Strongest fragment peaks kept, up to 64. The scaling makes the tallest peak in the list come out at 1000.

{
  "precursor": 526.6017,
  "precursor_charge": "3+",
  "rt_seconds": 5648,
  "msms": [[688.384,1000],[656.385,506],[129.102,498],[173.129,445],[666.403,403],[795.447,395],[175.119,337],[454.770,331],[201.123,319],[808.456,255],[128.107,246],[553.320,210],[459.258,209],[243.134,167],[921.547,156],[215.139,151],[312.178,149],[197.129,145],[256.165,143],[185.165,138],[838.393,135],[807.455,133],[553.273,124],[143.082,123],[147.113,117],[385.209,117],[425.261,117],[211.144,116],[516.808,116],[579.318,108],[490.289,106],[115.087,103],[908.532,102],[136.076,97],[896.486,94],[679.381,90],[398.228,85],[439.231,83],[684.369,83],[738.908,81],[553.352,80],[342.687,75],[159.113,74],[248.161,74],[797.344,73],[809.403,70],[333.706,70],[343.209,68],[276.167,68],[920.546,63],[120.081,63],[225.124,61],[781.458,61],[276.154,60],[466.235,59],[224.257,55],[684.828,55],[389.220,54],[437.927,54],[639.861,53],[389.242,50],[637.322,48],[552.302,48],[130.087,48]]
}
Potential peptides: {"SVRPLLDDENYTR": 0.90}
Theoretical neutral mass: 1576.7845 Da; Precursor mass error: -0.8 ppm; Matched intensity: 12%; Protein: carnitine O-palmitoyltransferase (whd, Q9V3K9); Organism: Drosophila melanogaster; Measured neutral mass: 1576.783 Da
Explained peaks:
m/z 136.08: Y immonium
m/z 159.11: a2+
m/z 175.12: y1+
m/z 276.17: y2+
m/z 343.21: b3+
m/z 439.23: y3+
m/z 553.27: y4+
m/z 553.35: b5+
m/z 781.46: b7+
m/z 797.34: y6+
m/z 896.49: b8+

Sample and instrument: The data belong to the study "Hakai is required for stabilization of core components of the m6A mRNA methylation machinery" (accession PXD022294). The sample was taken from Drosophila melanogaster. Sample conditions: strain: S2R+; material: cells; genotype: control knockdown (lacZ dsRNA). The proteins underwent trypsin digestion. The instrument in this experiment was Q Exactive Plus; ions were fragmented by HCD.